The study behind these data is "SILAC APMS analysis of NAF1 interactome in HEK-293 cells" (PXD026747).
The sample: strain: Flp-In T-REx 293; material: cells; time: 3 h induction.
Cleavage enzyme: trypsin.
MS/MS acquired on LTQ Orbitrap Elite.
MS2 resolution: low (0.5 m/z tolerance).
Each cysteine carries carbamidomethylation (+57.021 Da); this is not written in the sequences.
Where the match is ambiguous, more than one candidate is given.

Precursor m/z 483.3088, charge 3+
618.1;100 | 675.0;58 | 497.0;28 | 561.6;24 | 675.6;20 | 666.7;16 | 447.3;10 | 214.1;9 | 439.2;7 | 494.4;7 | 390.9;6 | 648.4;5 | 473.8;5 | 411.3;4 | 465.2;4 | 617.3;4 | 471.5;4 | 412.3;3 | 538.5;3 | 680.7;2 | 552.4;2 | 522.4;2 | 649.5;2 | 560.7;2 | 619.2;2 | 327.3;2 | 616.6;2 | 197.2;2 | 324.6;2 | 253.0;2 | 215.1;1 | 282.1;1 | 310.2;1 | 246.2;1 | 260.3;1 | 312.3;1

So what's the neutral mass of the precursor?
By the relation M = (m/z − 1.00728) × 3, M is 1446.905 Da.

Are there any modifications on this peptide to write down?
Yes, the following: a SILAC label on K7 and a SILAC label on K12.

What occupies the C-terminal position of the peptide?
Lysine, i.e. K.

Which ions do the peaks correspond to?
y5 648.4
y6^2 +K[+4.0251] 390.9
y7^2 +I 447.3
y8^2 +V 497.0
y9^2 +E 561.6
y10^2 +L 618.1
y11^2 +N 675.0
b2 +VN 214.1
b3 +L 327.3
b4-NH3 439.2

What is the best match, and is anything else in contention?
VNLEVIK[+4.0251]PWITK[+4.0251] (near certain, 99%)